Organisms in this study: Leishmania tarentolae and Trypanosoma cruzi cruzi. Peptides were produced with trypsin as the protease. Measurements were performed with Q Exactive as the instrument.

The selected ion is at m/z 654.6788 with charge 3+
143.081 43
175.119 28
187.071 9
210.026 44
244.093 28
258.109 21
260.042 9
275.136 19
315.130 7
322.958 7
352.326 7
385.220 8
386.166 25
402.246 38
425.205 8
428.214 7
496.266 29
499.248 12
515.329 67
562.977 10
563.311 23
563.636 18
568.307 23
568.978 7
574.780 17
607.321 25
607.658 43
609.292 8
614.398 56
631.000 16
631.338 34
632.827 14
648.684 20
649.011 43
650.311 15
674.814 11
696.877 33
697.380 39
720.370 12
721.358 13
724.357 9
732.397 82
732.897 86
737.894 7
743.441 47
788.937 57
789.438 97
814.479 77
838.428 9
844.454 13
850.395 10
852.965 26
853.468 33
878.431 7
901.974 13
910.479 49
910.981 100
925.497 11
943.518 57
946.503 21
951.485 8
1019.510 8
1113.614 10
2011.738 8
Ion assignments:
y1: 175.119
y3: 402.246
y4: 515.329
y5: 614.398
y6: 743.441
y7: 814.479
y8: 943.518
y10: 1113.614
y11++: 632.827
y12++: 696.877
y13++: 732.397
y14++: 788.937
y15++: 852.965
y15+++: 568.978
y16++: 910.479
y16+++: 607.321
y17+++: 631.000
b2: 143.081
b3: 258.109
b4: 386.166
b5: 499.248
b8++: 425.205
b10: 1019.510
b11++: 574.780
b13++: 674.814
b14++: 724.357
y3-NH3: 385.220
y15-NH3++: 844.454
y16-NH3++: 901.974
prec-H2O+++: 648.684
prec-NH3+++: 649.011
internal AD: 187.071
internal DQ: 244.093
internal ADQ: 315.130
internal ADQL: 428.214
y16+++ iso1: 607.658
y17+++ iso1: 631.338
y12++ iso1: 697.380
y13++ iso1: 732.897
y14++ iso1: 789.438
y15++ iso1: 853.468
y16++ iso1: 910.981
Peptide candidates:
- AADQLAKEGIEAEVINLR and a sodium ion in place of a proton (+21.982 Da), position not fixed by the fragments | 90%
Neutral mass: 1961.015 Da